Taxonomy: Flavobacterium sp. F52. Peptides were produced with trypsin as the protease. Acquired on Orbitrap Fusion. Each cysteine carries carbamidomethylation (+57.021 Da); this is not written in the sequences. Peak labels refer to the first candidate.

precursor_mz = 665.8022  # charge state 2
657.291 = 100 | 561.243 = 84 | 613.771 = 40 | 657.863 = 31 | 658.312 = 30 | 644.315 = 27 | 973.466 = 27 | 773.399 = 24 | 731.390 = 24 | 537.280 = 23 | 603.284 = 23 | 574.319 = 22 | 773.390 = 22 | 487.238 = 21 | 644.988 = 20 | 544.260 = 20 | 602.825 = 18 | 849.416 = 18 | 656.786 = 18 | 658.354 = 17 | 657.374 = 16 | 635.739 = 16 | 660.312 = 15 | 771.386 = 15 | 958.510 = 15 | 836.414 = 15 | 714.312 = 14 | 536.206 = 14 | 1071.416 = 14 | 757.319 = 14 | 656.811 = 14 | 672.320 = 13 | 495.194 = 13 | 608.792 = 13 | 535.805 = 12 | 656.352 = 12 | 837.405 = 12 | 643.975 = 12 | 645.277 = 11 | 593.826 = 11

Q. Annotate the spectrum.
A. 487.238 is y8²⁺, 495.194 is b4, 536.206 is b9²⁺, 544.260 is y9²⁺, 574.319 is y5, 608.792 is y10²⁺, 657.291 is parent-NH3²⁺, 672.320 is y6-NH3, 836.414 is y7, 973.466 is y8, 1071.416 is b9

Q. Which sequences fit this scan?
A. NENHFDNEALK
Match confidence: 99%

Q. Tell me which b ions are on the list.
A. b4 and b9.

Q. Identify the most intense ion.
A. m/z 657.291, ion parent-NH3²⁺, the whole peptide after loss of ammonia.

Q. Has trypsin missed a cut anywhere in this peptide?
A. Zero missed sites.